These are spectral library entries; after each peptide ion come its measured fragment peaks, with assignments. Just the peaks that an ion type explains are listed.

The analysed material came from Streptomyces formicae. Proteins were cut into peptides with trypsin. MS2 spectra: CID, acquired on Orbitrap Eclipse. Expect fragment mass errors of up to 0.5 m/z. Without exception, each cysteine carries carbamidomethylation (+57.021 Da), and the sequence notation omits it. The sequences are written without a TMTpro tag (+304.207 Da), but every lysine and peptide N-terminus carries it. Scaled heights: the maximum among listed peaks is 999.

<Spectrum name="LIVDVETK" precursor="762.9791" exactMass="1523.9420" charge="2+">
<mz>390.33 418.30 451.33 452.32 531.40 552.37 630.44 681.40 745.42 746.50 753.93 780.51 844.58 895.58 896.60 973.61 994.60 995.52 1074.57 1107.67 1108.68</mz>
<height>100 516 702 155 506 251 376 260 999 103 269 699 222 539 64 310 651 102 95 709 76</height>
<ion>"a1" "b1" "y1" "y1 isotope" "b2" "y2" "b3" "y3" "b4" "b4 isotope" "precursor-H2O++" "y4" "b5" "y5" "y5 isotope" "b6" "y6" "y6 isotope" "b7" "y7" "y7 isotope"</ion>
</Spectrum>
Probability: 0.99

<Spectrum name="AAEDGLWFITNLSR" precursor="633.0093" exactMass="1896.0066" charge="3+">
<mz>262.07 375.23 489.28 490.22 518.77 524.29 548.24 573.37 590.30 591.29 597.80 654.73 703.43 704.38 704.85 748.40 749.36 818.93 850.49 861.44 861.91 1036.56 1047.54</mz>
<height>317 139 399 173 323 812 189 97 671 284 665 670 499 294 161 223 119 999 551 770 227 102 141</height>
<ion>"y2" "y3" "y4" "y4 isotope" "y8++" "b7++" "a3" "y5-NH3" "y5" "y5 isotope" "b8++" "b9++" "y6" "y6 isotope" "b10++" "b5" "b5 isotope" "b12++" "y7" "b6" "b13++" "y8" "b7"</ion>
</Spectrum>
Probability: 0.99

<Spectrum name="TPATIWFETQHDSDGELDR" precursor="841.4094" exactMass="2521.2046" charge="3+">
<mz>403.20 406.22 522.20 577.27 589.31 590.27 636.71 657.36 675.38 701.34 770.45 788.46 789.43 791.32 792.51 809.16 866.33 906.38 967.94 974.54 975.55 1043.41 1044.46 1059.32 1117.53 1154.47 1171.44 1174.60 1250.67 1272.49 1401.58 1548.59</mz>
<height>104 239 228 149 648 280 276 209 315 123 142 999 504 416 191 151 173 429 899 329 213 700 522 384 155 175 222 160 240 183 119 111</height>
<ion>"y3" "b1" "y9++" "y10-H2O++" "y5" "y5 isotope" "y11++" "b4-H2O" "b4" "y12++" "b5-H2O" "b5" "b5 isotope" "y7" "y7 isotope" "b11++" "b12++" "y8" "b14++" "b6" "b6 isotope" "y9" "y9 isotope" "y18++" "b17++" "y10-NH3" "y10" "b18++" "b8" "y11" "y12" "y13"</ion>
</Spectrum>
Probability: 0.99